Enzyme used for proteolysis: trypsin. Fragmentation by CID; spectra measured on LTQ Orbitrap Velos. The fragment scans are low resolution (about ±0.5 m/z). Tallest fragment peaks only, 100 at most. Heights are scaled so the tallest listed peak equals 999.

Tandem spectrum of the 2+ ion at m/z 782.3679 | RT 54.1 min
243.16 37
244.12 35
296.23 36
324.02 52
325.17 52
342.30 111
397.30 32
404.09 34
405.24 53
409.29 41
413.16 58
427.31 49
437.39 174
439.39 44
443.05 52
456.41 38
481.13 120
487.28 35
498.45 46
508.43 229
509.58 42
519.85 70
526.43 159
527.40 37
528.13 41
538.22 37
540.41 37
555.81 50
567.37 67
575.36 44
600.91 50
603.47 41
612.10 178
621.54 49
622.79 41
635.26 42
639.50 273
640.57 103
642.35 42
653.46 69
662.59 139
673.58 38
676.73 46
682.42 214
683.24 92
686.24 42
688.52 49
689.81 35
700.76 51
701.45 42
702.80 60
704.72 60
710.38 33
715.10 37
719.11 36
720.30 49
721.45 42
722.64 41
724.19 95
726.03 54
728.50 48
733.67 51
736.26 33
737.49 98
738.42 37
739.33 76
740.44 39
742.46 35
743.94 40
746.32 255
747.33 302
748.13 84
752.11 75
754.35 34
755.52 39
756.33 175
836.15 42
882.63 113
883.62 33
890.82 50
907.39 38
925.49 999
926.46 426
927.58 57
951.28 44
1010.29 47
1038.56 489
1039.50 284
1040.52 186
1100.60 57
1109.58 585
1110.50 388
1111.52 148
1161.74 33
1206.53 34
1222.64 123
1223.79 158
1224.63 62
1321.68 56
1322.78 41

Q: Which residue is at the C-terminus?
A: K = lysine.

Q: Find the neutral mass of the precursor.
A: Evaluating 2 × (m/z − 1.00728) gives 1562.721 Da.

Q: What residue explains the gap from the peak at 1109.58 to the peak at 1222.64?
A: Gap 113.06: leucine or isoleucine (L/I), residue mass 113.08.

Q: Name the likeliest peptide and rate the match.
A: ELVLALY(ph)DYQEK [99%]

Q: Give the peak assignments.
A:
925.49 → y6
1109.58 → y8
1038.56 → y7
926.46 → y6 isotope
1110.50 → y8 isotope
1039.50 → y7 isotope
639.50 → b6
508.43 → b5-H2O
682.42 → y5
612.10 → y9++
437.39 → b4-H2O
526.43 → b5
1222.64 → y9
882.63 → b7
342.30 → b3
640.57 → b6 isotope
683.24 → y5 isotope
567.37 → y4
1321.68 → y10
427.31 → a4
621.54 → b6-H2O
498.45 → a5
509.58 → b5-H2O isotope
1322.78 → y10 isotope
907.39 → y6-H2O
243.16 → b2
527.40 → b5 isotope
883.62 → b7 isotope

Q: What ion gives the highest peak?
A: Ion: y6. m/z: 925.49. Corresponds to the last 6 residues (YDYQEK), charge 1+.

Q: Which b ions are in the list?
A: b2, b3, b5, b6 and b7.